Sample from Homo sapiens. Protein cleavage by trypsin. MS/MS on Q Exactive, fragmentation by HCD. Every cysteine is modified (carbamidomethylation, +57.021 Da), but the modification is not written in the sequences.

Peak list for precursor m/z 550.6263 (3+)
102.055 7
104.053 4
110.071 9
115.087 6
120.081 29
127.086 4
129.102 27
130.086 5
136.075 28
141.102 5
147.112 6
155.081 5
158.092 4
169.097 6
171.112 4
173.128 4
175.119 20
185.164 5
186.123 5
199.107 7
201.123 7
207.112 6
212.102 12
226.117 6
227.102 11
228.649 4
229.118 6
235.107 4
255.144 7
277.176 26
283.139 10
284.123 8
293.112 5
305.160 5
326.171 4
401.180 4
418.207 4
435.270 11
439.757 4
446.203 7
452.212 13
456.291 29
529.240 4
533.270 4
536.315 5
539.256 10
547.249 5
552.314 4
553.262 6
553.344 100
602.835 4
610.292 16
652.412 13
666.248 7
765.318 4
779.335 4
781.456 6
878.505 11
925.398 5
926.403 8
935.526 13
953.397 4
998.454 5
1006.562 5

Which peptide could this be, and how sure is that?
1. GGPAYTPAGPQ(deam)VPPLAR (very high, 99%)

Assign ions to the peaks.
553.344 y5
456.291 y4
136.075 immonium Y
277.176 y5²⁺
175.119 y1
935.526 y9
452.212 internal-PAGPQ(deam)
652.412 y6
212.102 b3
878.505 y8
227.102 internal-PQ(deam)
283.139 b4
284.123 internal-GPQ(deam)
255.144 a4
446.203 b5
199.107 internal-TP
201.123 internal-Q(deam)V-CO
226.117 internal-GPA
169.097 internal-PA
229.118 internal-Q(deam)V
207.112 internal-AY-CO
781.456 y7
536.315 y5-NH3
141.102 internal-PA-CO
998.454 b11
547.249 b6
1006.562 y10
155.081 internal-GP
529.240 b6-H2O
326.171 internal-PQ(deam)V
418.207 a5
158.092 y1-NH3
171.112 internal-TP-CO
127.086 internal-GP-CO
228.649 y4²⁺
235.107 internal-AY
552.314 y11²⁺
602.835 y12²⁺
439.757 y8²⁺

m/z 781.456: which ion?
The identity of the m/z 781.456 peak is y7: the last 7 residues (QVPPLAR), charge 1+.

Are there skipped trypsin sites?
Missed cleavages: none.

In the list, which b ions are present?
b3, b4, b5, b6 and b11.

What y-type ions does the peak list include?
y1, y4, y5, y6, y7, y8, y9, y10, y11 and y12.